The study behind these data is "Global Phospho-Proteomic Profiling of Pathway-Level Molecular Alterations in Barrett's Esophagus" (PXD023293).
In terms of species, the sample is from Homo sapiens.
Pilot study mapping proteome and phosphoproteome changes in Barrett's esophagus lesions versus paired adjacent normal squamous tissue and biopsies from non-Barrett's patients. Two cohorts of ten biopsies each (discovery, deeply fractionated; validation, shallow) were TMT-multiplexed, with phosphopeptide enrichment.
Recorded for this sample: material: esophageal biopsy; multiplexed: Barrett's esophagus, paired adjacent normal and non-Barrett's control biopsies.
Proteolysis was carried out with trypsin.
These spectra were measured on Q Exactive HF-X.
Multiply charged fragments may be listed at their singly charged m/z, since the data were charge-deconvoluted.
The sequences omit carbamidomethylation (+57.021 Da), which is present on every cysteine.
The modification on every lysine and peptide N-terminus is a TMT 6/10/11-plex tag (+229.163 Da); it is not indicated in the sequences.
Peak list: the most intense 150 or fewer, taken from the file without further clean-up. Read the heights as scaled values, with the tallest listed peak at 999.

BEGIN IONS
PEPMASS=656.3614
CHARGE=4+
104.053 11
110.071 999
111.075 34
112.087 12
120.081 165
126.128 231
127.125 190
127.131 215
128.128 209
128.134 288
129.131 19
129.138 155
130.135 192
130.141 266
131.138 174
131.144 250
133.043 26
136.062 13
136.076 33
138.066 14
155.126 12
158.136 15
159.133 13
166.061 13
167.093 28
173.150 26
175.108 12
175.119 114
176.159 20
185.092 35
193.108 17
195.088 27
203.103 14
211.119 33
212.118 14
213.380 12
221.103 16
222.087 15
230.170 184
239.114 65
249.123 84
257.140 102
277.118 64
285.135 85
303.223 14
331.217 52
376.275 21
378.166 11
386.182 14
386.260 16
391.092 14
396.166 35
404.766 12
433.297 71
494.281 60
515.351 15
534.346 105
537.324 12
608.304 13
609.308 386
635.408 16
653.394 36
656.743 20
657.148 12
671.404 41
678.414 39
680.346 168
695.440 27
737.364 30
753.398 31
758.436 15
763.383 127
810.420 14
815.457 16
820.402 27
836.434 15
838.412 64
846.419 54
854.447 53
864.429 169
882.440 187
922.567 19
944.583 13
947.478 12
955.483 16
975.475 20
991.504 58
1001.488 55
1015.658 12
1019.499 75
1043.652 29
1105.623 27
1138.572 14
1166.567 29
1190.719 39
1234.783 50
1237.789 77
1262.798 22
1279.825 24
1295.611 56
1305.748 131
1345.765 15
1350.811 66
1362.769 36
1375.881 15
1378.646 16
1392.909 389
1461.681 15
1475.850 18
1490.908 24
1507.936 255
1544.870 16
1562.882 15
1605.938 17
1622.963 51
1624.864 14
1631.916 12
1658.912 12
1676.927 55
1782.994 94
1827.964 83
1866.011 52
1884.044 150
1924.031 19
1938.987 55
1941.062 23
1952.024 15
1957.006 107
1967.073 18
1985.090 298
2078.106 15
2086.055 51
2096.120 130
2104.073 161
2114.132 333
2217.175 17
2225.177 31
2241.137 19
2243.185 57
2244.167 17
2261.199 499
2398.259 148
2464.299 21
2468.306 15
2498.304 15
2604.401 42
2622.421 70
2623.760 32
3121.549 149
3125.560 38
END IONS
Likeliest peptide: EVEKVFN[Deamidated]GLSNMGSHTGK
Confidence: highly likely
Modifications: deamidation on N7
Elemental formula: C106[13C]12H191N26[15N]3O35S
Calculated mass: 2621.4092 Da
Explained intensity: 40%
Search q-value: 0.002
Protein's organism: Homo sapiens
Neutral mass: 2621.416 Da
Fragment assignments: 104.05 [Imm-M], 110.07 [Imm-H], 111.08 [Imm-H M+1], 120.08 [Imm-F], 126.13 [reporter ion], 127.13 [reporter ion], 127.13 [reporter ion], 128.13 [reporter ion], 128.13 [reporter ion], 129.13 [reporter ion], 129.14 [reporter ion], 130.14 [reporter ion], 130.14 [reporter ion], 131.14 [reporter ion], 131.14 [reporter ion], 230.17 [whole tag], 331.22 [a1], 376.28 [y1], 433.30 [y2], 534.35 [y3], 653.39 [y4-18], 671.40 [y4], 758.44 [y5], 815.46 [y6], 944.58 [b4], 1015.66 [a5], 1043.65 [b5], 1190.72 [b6], 1305.75 [b7], 1362.77 [b8], 1475.85 [b9], 1544.87 [b10-18], 1562.88 [b10], 1658.91 [b11-18], 1676.93 [b11], 1924.03 [a14], 1952.02 [b14], 2622.42 [precursor]